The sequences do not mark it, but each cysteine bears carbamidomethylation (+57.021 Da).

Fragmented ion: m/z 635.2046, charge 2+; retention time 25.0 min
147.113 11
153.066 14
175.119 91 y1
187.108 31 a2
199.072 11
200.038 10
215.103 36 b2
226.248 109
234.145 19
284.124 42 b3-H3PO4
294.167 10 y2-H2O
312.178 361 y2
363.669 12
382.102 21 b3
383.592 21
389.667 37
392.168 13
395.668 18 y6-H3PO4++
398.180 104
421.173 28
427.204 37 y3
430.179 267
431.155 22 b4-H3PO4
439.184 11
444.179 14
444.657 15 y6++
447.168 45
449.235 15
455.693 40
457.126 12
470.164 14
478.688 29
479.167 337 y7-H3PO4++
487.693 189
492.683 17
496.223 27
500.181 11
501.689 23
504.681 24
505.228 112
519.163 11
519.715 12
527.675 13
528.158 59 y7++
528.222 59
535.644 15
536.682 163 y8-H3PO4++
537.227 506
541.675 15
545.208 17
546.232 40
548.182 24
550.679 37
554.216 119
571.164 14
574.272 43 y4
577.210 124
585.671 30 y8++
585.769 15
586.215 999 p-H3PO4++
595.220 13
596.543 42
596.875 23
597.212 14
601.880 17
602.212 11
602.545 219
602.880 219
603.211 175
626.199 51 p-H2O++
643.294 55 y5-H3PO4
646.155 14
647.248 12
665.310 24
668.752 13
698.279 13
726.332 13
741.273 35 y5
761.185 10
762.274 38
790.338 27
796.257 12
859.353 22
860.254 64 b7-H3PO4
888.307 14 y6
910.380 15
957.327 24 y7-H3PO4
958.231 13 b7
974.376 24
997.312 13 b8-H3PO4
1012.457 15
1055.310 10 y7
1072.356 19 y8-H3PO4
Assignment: VDS[Phospho]M[Oxidation]S[Phospho]FDHR
Confidence: secure, 99%
Calculated mass: 1268.3934 Da
Error: +1.0 ppm
Matched intensity: 45%
Bonds covered: 8 of 8
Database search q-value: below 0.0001
Precursor neutral mass: 1268.395 Da
Stretches of unproven order: none

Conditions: The specimen is from Arabidopsis thaliana. Sample details: strain: Col-0; genotype: wild type; material: root; treatment: abscisic acid (ABA); dose: 50 µM; time: 0 min; extract: phosphopeptide enrichment (HAMMOC). Proteins were proteolysed with trypsin. The fragmentation method was HCD, and the measurements were made on Q Exactive.